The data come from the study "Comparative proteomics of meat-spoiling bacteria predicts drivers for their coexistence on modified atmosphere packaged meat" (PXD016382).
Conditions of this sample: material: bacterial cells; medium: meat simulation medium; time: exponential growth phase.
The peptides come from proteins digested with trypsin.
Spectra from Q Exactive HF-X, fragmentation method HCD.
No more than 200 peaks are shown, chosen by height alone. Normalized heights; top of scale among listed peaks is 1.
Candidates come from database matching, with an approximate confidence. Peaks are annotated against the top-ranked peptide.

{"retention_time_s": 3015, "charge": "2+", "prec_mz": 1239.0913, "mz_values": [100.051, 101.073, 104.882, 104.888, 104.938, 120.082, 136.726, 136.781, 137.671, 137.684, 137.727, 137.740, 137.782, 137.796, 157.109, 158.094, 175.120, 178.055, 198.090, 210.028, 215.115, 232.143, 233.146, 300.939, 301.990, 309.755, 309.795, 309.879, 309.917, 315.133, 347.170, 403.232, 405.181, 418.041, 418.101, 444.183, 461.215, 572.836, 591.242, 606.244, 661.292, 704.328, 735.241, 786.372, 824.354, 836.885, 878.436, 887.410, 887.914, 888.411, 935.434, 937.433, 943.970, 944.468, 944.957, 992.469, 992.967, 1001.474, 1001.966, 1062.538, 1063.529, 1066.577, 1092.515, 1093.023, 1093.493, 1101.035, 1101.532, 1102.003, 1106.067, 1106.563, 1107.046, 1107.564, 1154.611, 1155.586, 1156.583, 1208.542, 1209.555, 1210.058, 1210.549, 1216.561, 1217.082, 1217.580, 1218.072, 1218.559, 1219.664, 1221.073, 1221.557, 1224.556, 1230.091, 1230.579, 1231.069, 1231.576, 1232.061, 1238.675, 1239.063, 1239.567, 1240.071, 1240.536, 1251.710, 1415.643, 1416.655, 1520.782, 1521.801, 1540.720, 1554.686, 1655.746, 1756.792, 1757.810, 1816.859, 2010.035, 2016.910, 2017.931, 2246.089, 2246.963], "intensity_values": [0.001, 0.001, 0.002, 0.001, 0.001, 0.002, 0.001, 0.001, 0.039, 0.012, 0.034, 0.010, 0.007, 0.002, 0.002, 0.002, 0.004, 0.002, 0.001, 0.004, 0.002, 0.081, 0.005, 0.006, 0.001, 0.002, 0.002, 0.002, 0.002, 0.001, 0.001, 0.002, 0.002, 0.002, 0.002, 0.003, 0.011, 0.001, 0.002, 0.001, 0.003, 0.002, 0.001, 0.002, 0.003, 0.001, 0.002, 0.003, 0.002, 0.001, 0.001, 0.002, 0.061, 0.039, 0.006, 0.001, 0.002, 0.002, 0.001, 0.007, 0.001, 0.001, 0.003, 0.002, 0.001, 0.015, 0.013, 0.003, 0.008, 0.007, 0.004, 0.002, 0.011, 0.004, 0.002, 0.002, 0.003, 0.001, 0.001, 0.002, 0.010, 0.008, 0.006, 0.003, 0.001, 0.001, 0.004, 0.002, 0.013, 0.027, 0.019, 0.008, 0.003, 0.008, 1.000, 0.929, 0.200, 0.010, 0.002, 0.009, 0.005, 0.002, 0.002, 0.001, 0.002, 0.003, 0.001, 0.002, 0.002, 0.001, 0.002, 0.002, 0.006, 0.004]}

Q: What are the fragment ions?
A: 175.120 y1 | 232.143 y2 | 347.170 y3 | 461.215 y4 | 661.292 y6 | 824.354 y7 | 937.433 y8 | 1415.643 y12 | 786.372 y13^2 | 836.885 y14^2 | 887.410 y15^2 | 943.970 y16^2 | 1001.474 y17^2 | 1101.035 y19^2 | 405.181 b3 | 591.242 b5 | 704.328 b6 | 1062.538 b9 | 1540.720 b13 | 1816.859 b15 | 2016.910 b17 | 157.109 y1-H2O | 158.094 y1-NH3 | 215.115 y2-NH3 | 444.183 y4-NH3 | 1554.686 y13-NH3 | 1655.746 y14-NH3 | 1756.792 y15-NH3 | 992.469 y17-H2O^2 | 1092.515 y19-NH3^2 | 935.434 b16-H2O^2 | 1230.091 prec-H2O^2 | 1230.579 prec-NH3^2 | 315.133 int(QAD) | 101.073 imm. Q | 120.082 imm. F | 233.146 y2 M+1 | 887.914 y15^2 M+1 | 888.411 y15^2 M+2 | 944.468 y16^2 M+1 | 992.967 y17-H2O^2 M+1 | 1093.023 y19-NH3^2 M+1 | 1101.532 y19^2 M+1 | 1416.655 y12 M+1

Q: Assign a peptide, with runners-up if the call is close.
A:
  FEQADITTRPMSYLYAENDGR (prob. 99%)

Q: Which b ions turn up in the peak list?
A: b3, b5, b6, b9, b13, b15 and b17.

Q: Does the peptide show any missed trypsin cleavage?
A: Count: 0.